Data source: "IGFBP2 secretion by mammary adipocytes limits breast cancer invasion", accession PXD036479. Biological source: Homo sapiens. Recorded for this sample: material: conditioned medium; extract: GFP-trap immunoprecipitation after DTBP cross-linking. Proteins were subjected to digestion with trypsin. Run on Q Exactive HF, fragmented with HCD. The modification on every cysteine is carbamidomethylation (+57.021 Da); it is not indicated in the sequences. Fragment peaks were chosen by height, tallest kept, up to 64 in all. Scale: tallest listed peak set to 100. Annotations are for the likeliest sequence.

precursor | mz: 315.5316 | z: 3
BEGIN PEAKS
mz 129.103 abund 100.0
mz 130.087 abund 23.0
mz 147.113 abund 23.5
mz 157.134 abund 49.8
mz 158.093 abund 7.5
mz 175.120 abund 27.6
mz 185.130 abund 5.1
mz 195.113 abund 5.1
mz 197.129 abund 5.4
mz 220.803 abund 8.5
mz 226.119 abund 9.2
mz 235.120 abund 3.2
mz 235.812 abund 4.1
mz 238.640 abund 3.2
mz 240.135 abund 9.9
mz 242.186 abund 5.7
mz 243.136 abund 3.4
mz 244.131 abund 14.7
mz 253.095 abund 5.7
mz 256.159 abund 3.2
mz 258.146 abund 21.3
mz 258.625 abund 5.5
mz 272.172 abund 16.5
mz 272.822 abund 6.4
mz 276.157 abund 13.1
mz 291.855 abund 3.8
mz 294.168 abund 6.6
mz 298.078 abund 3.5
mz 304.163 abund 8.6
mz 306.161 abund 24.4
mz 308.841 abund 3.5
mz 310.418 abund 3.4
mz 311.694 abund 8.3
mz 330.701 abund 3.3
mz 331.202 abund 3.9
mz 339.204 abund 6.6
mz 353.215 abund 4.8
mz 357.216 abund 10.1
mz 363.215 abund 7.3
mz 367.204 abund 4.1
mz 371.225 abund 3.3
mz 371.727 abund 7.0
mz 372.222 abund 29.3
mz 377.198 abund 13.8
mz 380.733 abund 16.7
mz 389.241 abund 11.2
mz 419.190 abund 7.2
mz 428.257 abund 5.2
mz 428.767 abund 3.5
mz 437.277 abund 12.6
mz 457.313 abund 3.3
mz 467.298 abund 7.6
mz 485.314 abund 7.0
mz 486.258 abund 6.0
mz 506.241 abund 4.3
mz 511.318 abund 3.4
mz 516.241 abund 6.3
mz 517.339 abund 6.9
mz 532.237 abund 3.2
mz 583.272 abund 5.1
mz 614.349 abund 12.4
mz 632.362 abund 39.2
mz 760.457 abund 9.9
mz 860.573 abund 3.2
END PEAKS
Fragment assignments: y1 +K 147.113, y2 +E 276.157, y3 +I 389.241, y4 +K 517.339, y5 +D 632.362, y6 +K 760.457, y6^2 380.733, y7^2 +L 437.277, y7^3 291.855, b2 +AL 185.130, b4 +KD 428.257, y1-H2O 129.103, y1-NH3 130.087, y2-H2O 258.146, y3-H2O 371.225, y5-H2O 614.349, y6-H2O^2 371.727, y6-NH3^2 372.222, y7-NH3^2 428.767, a2 157.134, int LK 242.186, int IE 243.136, int KD 244.131, int LKD 357.216, int LKDK 485.314, int DKIE 486.258
Top candidate: ALKDKIEK
Probability correct: 0.70
Other possibilities: AIKDKIEK 0.30
The sequence fits with Ile and with Leu.
Neutral mass: 943.573 Da